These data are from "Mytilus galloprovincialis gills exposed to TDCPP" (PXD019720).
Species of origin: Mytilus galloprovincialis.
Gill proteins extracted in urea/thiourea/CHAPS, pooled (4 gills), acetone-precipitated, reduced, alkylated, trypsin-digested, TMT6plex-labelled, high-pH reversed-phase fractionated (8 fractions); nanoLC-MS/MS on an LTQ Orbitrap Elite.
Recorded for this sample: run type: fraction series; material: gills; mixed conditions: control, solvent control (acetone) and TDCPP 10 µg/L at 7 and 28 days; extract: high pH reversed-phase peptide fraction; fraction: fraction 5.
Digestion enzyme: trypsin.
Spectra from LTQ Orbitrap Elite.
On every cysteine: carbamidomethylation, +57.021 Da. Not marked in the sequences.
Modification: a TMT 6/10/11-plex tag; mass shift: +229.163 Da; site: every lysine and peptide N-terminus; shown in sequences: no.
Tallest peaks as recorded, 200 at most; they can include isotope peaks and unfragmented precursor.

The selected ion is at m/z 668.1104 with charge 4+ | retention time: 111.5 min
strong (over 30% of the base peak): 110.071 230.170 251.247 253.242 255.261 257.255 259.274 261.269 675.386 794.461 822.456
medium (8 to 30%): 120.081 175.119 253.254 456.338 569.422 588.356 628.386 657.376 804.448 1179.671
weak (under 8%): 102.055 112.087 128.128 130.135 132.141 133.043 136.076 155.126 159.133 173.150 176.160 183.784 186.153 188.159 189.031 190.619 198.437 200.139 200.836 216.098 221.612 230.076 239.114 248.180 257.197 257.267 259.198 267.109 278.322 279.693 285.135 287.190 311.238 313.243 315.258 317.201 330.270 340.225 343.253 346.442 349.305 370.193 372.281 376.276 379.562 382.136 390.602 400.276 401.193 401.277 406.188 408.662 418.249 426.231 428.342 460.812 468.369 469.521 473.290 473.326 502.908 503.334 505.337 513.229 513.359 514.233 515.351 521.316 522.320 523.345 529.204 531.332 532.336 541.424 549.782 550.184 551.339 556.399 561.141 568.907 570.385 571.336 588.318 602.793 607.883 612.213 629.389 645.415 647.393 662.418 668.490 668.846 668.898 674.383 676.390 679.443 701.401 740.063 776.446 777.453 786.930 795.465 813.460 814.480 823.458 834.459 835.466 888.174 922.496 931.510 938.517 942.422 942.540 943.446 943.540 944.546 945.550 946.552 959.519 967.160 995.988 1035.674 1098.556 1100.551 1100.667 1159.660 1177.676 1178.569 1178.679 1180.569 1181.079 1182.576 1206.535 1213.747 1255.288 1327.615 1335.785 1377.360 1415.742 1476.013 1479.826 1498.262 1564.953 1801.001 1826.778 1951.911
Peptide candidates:
* GLIDKDIENDCSGDFKR [0.90]
Share of listed intensity explained: 17% | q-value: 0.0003 | Protein: Annexin (MGAL_10B023205, A0A8B6D3G0) | Protein positions: 195-211 | Organism: Mytilus galloprovincialis | Residues the ladder does not order: K5-D6, N9-D10, S12-G13, F15-K16
Peak assignments: imm(E) 102.06, imm(R-NH3) 112.09, imm(F) 120.08, reporter 128.13, reporter 130.14, imm(C(cam)) 133.04, y1 175.12, intact tag 230.17, a1 259.20, b1 287.19, y3++ 340.23, a2 372.28, b2 400.28, b2 isotope 401.28, b3 513.36, y2-NH3 515.35, y7++ 549.78, b4 628.39, b4 isotope 629.39, y3-NH3 662.42, y3 679.44, y4-H2O 776.45, y4-H2O isotope 777.45, y4 794.46, y4 isotope 795.47, y5-NH3 834.46, y5-NH3 isotope 835.47, y6 938.52, b14++ 995.99, y7 1098.56, b6 1100.67, b7 1213.75, y9 1327.62